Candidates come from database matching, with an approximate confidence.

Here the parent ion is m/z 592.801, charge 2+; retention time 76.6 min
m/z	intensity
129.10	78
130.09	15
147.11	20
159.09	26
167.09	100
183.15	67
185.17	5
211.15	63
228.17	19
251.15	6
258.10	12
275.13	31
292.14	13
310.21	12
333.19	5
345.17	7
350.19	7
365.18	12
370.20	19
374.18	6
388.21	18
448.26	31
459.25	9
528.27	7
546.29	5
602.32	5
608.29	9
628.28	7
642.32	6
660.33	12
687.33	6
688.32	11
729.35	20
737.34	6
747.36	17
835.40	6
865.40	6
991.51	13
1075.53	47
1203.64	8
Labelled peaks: 147.11 -> y1 +K | 333.19 -> y2 +W | 292.14 -> b2 +H[Carbamidomethyl]P | 129.10 -> y1-H2O | 130.09 -> y1-NH3 | 345.17 -> b3-H2O | 687.33 -> b6-H2O | 167.09 -> a1 | 159.09 -> immonium W
Peptide: H[Carbamidomethyl]PALNDFWK (long shot, 25%); else [Carbamidomethyl]-HPALNDFWK (long shot, 15%)
The site of the modification is ambiguous.

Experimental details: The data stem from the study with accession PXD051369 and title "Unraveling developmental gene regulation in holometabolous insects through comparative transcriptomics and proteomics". The sample under study is from Bombyx mori. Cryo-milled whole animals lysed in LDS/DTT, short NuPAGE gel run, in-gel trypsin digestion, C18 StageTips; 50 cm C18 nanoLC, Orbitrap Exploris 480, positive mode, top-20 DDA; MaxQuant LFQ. Enzyme: trypsin. For these measurements the instrument was Orbitrap Exploris 480 and fragmentation was done by HCD.